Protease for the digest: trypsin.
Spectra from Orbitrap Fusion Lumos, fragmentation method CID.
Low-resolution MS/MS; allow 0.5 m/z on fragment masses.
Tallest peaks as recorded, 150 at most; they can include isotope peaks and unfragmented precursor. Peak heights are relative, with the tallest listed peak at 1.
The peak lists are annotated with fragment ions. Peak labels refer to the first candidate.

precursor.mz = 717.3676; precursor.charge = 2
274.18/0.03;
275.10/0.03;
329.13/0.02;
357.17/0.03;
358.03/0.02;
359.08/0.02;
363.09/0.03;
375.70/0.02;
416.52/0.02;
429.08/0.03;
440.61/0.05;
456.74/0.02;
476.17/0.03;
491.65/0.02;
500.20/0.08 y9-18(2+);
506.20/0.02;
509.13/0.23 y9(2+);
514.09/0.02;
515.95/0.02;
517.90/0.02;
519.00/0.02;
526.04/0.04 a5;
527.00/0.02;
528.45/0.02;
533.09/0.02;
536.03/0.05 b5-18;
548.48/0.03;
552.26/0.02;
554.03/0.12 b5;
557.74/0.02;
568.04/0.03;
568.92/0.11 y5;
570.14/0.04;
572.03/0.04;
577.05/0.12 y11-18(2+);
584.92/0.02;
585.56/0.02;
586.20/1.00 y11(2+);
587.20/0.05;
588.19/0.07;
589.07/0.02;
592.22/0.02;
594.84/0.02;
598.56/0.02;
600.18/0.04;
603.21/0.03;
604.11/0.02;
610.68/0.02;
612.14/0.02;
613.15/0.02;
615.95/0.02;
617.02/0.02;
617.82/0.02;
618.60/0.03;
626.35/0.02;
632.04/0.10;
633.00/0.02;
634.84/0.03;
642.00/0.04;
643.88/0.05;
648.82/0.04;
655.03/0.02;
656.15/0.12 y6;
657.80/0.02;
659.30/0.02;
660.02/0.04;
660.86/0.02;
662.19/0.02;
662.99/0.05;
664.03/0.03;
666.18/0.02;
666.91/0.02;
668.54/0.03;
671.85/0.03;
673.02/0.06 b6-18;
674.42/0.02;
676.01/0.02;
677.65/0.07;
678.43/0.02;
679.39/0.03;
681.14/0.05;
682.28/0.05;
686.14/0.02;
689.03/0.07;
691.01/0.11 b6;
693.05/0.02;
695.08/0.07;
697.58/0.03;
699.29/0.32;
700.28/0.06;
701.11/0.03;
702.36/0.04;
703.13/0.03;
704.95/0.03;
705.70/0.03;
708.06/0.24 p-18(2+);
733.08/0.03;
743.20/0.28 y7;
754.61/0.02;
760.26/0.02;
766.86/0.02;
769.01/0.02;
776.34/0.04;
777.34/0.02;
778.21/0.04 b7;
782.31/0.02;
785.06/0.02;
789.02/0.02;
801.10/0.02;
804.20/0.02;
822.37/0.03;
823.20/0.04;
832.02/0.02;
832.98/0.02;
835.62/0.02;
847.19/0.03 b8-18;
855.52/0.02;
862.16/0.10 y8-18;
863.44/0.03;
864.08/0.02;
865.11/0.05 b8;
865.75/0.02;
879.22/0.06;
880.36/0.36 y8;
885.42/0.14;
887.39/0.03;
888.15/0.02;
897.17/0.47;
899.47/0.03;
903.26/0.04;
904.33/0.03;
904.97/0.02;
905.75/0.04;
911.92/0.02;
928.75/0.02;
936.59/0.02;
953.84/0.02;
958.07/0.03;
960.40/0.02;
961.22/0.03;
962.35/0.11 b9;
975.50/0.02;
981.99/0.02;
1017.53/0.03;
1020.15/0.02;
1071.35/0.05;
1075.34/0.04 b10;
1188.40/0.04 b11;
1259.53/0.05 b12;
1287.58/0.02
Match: FDGPHHSSPLIAR
Conf.: secure, 99%
Modified residues: none | Formula: C64H96N20O18 | Theoretical neutral mass: 1432.7211 Da | Backbone bonds with an ion: 10 of 12 | From protein: Scavenger receptor cysteine-rich domain-containing protein DMBT1 (Dmbt1, Q60997) | Taxon: Mus musculus | Specificity: one end was not made by the enzyme | Order not fixed by the main ion series: F1-D2, G3-P4